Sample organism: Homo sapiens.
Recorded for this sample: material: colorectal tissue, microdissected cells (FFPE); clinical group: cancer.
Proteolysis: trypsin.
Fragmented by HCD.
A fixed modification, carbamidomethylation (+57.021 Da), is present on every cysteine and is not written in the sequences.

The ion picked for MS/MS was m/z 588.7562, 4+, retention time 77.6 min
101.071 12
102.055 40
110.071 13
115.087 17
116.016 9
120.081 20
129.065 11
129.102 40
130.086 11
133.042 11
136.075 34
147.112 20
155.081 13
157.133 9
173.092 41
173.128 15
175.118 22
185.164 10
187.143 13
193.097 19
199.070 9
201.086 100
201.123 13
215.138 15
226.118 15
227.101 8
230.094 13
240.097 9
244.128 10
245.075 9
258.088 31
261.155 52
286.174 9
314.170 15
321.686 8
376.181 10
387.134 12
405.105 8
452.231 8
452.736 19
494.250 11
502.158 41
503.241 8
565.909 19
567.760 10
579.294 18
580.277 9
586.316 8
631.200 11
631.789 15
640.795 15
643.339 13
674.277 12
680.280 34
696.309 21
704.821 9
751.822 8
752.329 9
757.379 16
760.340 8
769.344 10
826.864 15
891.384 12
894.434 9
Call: AEIPCEDEQEQEHNGPLDNK
Estimated confidence: 99%
Could also be: none in contention
Monoisotopic mass: 2350.9972 Da | Precursor mass error: -0.6 ppm | Protein: SRSF protein kinase 1 (SRPK1, Q96SB4) | Residues: 451-470 | Observed mass: 2350.996 Da | Residues whose order the peaks leave open: A1-E2, P4-C5, E10-E12, P16-L17
Annotated peaks:
101.071 12 imm. Q
102.055 40 imm. E
110.071 13 imm. H
115.087 17 unassigned
116.016 9 unassigned
120.081 20 unassigned
129.065 11 unassigned
129.102 40 y1-H2O
130.086 11 y1-NH3
133.042 11 imm. C(cam)
136.075 34 unassigned
147.112 20 y1
155.081 13 int. GP
157.133 9 unassigned
173.092 41 a2
173.128 15 unassigned
175.118 22 unassigned
185.164 10 unassigned
187.143 13 unassigned
193.097 19 unassigned
199.070 9 unassigned
201.086 100 b2
201.123 13 unassigned
215.138 15 unassigned
226.118 15 unassigned
227.101 8 unassigned
230.094 13 int. PC-CO
240.097 9 unassigned
244.128 10 y2-NH3
245.075 9 int. ED
258.088 31 int. PC
261.155 52 y2
286.174 9 a3
314.170 15 b3
321.686 8 unassigned
376.181 10 y3
387.134 12 int. PCE
405.105 8 int. CED
452.231 8 unassigned
452.736 19 unassigned
494.250 11 unassigned
502.158 41 int. PCED
503.241 8 y9-H2O(2+)
565.909 19 unassigned
567.760 10 y10-NH3(2+)
579.294 18 unassigned
580.277 9 unassigned
586.316 8 y5
631.200 11 int. PCEDE
631.789 15 y11-H2O(2+)
640.795 15 y11(2+)
643.339 13 y6
674.277 12 unassigned
680.280 34 y17(3+)
696.309 21 y12-NH3(2+)
704.821 9 y12(2+)
751.822 8 unassigned
752.329 9 unassigned
757.379 16 y7
760.340 8 y13-H2O(2+)
769.344 10 y13(2+)
826.864 15 y14(2+)
891.384 12 y15(2+)
894.434 9 y8